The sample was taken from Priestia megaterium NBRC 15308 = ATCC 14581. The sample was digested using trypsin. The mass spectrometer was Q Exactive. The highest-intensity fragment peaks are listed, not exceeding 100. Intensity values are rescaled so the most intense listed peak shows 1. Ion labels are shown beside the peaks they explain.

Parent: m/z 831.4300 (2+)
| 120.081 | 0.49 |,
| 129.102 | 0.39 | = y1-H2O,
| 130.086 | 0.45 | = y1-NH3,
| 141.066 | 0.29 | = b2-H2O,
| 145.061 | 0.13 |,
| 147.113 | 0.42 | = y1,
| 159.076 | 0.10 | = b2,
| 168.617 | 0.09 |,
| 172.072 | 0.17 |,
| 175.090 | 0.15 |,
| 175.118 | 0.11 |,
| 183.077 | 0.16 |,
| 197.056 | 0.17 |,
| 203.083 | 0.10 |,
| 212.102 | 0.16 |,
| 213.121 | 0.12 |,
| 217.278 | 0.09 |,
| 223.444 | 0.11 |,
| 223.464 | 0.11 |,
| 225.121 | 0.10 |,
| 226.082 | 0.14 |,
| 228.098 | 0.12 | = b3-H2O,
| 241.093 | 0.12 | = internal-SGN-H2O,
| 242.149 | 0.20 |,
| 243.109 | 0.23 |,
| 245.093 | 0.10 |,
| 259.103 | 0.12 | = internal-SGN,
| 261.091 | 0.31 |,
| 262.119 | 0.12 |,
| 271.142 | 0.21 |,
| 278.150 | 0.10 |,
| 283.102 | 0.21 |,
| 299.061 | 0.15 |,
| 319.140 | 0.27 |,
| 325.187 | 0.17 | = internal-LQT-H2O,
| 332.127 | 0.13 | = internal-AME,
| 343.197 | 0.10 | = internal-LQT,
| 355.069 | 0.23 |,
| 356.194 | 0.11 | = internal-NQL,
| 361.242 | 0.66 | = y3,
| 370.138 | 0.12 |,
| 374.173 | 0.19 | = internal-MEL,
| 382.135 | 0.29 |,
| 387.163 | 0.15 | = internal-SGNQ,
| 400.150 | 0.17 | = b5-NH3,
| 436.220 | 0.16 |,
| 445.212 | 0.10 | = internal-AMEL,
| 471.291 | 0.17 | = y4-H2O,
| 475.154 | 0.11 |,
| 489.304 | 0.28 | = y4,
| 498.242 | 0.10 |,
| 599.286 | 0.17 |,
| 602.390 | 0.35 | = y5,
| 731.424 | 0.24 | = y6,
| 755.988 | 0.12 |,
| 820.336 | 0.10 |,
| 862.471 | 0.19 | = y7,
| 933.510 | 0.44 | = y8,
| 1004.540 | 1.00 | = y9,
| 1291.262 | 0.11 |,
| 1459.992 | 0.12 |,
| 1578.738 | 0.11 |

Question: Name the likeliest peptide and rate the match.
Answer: ASSGNQLAAMELQTLK
Estimated probability: 99%
Not ruled out: nothing close

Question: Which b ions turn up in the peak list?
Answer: b2.

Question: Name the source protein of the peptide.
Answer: Toxic anion resistance family protein (BG04_5162, A0A0B6AME6), residues 191 to 206.

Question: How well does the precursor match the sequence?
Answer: theoretical_mz=831.4300; error=0.0 ppm.

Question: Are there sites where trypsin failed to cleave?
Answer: No, none.